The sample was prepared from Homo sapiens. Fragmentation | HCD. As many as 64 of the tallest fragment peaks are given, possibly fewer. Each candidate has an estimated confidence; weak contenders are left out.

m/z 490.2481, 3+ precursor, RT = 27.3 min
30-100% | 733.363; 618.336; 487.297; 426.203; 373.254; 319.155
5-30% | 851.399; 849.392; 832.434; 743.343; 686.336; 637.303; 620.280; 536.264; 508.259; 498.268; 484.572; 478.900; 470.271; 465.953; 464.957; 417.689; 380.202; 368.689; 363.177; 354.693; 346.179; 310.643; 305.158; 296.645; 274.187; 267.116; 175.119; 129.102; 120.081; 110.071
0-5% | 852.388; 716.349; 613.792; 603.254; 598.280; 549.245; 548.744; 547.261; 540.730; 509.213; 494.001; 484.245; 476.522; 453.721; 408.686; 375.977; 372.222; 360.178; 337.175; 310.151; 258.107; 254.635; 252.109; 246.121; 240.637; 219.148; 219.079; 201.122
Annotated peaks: 733.363 y6 | 487.297 y4 | 618.336 y5 | 319.155 b5 2+ | 426.203 b7 2+ | 373.254 y3 | 274.187 y2 | 832.434 y7 | 310.643 b5-NH3 2+ | 175.119 y1 | 368.689 b6 2+ | 417.689 b7-NH3 2+ | 637.303 b5 | 380.202 b3 | 851.399 b7 | 620.280 b5-NH3 | 536.264 y9-H2O 2+ | 470.271 y4-NH3 | 110.071 H immonium | 484.572 prec-NH3 3+ | 363.177 b3-NH3 | 508.259 b4 | 254.635 b4 2+ | 598.280 b10 2+ | 484.245 prec-H2O 3+ | 246.121 b4-NH3 2+ | 258.107 int(QE) | 252.109 int(NH) | 310.151 b5-H2O 2+ | 548.744 b9 2+ | 360.178 b6-NH3 2+
Candidate: KNHQEVDMNVVR
Posterior probability: 99%
PTMs: none
Molecular formula: C60H101N21O20S
Protein: Transcription factor RelB (RELB, Q01201)
Location: 256-267
Species: Homo sapiens
Precursor neutral mass: 1467.722 Da
Residues whose order the peaks leave open: K1-H3